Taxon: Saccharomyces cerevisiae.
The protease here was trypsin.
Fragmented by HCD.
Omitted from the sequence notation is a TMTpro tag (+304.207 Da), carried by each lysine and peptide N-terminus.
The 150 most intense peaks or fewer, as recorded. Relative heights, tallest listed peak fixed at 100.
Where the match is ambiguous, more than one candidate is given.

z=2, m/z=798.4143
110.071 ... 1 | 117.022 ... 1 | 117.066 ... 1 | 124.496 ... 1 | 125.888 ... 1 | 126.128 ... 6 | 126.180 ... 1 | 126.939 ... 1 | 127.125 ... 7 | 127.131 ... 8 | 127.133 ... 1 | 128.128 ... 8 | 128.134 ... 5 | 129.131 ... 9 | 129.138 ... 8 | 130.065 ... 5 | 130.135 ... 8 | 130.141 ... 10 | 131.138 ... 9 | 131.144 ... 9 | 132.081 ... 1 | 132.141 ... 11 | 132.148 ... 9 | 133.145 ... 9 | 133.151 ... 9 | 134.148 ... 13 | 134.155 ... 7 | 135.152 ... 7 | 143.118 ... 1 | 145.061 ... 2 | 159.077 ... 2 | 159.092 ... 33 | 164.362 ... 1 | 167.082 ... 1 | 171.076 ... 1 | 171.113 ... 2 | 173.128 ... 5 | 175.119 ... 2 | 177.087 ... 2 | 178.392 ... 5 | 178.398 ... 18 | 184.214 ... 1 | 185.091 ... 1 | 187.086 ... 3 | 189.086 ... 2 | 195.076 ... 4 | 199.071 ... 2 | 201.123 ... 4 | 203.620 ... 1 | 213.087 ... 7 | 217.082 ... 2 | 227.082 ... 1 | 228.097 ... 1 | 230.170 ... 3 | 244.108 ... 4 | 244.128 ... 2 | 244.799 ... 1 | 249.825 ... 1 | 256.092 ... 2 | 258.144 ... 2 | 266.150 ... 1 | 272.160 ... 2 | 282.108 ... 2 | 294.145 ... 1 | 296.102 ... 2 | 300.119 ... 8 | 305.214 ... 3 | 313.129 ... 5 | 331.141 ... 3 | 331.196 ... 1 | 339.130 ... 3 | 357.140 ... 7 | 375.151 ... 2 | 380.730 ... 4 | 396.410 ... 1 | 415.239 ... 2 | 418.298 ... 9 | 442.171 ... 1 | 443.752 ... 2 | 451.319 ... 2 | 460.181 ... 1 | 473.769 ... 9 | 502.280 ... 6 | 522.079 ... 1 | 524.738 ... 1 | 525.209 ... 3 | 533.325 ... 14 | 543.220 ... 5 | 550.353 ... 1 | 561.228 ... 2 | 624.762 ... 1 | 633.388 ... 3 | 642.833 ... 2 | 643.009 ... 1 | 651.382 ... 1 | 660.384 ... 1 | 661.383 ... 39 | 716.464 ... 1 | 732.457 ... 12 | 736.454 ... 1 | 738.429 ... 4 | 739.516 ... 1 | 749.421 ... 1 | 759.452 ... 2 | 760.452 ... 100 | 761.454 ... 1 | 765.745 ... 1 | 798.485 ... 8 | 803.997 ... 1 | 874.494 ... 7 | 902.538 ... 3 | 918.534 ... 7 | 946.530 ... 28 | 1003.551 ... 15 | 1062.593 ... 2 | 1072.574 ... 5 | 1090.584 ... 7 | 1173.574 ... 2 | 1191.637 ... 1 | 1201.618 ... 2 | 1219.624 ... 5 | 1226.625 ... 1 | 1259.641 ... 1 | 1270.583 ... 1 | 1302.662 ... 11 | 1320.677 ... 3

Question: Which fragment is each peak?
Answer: 117.066 GS-CO internal, 126.128 tag reporter, 127.125 tag reporter, 127.131 tag reporter, 127.133 tag reporter, 128.128 tag reporter, 128.134 tag reporter, 129.131 tag reporter, 129.138 tag reporter, 130.135 tag reporter, 130.141 tag reporter, 131.138 tag reporter, 131.144 tag reporter, 132.141 tag reporter, 132.148 tag reporter, 133.145 tag reporter, 133.151 tag reporter, 134.148 tag reporter, 134.155 tag reporter, 135.152 tag reporter, 143.118 VA-CO internal, 145.061 GS internal, 159.077 y2-H2O, 159.092 W immonium, 171.113 VA internal, 173.128 TV-CO internal, 177.087 y2, 189.086 SE-CO internal, 199.071 SE-H2O internal, 201.123 TV internal, 217.082 SE internal, 244.108 WG internal, 258.144 y3-H2O, 272.160 TVA internal, 305.214 whole tag, 313.129 WGS-H2O internal, 331.141 WGS internal, 375.151 GSET internal, 418.298 b1, 460.181 WGSE internal, 533.325 b2, 633.388 a3, 661.383 b3, 732.457 a4, 760.452 b4, 761.454 b4 isotope, 918.534 a5, 946.530 b5, 1003.551 b6, 1062.593 a7, 1072.574 b7-H2O, 1090.584 b7, 1191.637 a8, 1201.618 b8-H2O, 1219.624 b8, 1302.662 b9-H2O, 1320.677 b9

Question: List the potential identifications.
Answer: LDQVWGSETVAS
Confidence in the match: 0.99

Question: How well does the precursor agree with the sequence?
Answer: Calculated m/z 798.4154 implies an error of -1.4 ppm.

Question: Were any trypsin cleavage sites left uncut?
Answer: It has none.

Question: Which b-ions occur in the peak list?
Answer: b1, b2, b3, b4, b5, b6, b7, b8 and b9.